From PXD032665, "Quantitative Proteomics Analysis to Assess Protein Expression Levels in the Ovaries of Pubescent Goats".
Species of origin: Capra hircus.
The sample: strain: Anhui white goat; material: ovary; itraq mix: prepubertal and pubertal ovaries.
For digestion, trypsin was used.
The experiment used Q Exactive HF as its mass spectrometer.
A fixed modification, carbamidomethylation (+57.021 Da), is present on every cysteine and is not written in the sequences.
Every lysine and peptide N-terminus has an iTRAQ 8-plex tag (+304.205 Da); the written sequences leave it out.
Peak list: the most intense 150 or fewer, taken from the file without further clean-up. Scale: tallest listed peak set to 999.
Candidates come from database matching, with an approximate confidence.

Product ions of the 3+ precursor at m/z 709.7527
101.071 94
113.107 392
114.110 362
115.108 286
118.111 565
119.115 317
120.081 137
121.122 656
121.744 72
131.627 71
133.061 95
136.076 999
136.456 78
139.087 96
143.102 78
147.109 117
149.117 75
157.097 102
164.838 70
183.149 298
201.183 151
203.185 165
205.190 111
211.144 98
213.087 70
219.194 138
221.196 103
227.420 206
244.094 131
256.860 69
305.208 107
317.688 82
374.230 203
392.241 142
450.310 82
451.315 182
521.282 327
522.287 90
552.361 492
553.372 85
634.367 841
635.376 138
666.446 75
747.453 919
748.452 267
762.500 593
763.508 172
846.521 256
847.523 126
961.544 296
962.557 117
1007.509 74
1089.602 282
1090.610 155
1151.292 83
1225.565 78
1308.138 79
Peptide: SELLVDQYLPLTK - very high, 99%
Mods: only the fixed ones
Formula: C84[13C]14H163N21[15N]2O28
Calculated mass: 2126.2448 Da
Share of listed intensity explained: 76%
Residues the ladder does not order: Y8-L9, P10-L11
What each peak is:
| m/z | ion |
|---|---|
| 101.071 | Imm-Q |
| 113.107 | reporter |
| 114.110 | reporter |
| 115.108 | reporter |
| 118.111 | reporter |
| 119.115 | reporter |
| 121.122 | reporter |
| 136.076 | Imm-Y |
| 183.149 | internal-LP-CO |
| 211.144 | internal-LP |
| 244.094 | internal-DQ |
| 305.208 | intact tag |
| 392.241 | b1 |
| 451.315 | y1 |
| 521.282 | b2 |
| 522.287 | b2 iso1 |
| 552.361 | y2 |
| 634.367 | b3 |
| 635.376 | b3 iso1 |
| 747.453 | b4 |
| 748.452 | b4 iso1 |
| 762.500 | y4 |
| 763.508 | y4 iso1 |
| 846.521 | b5 |
| 847.523 | b5 iso1 |
| 961.544 | b6 |
| 1089.602 | b7 |
| 1090.610 | b7 iso1 |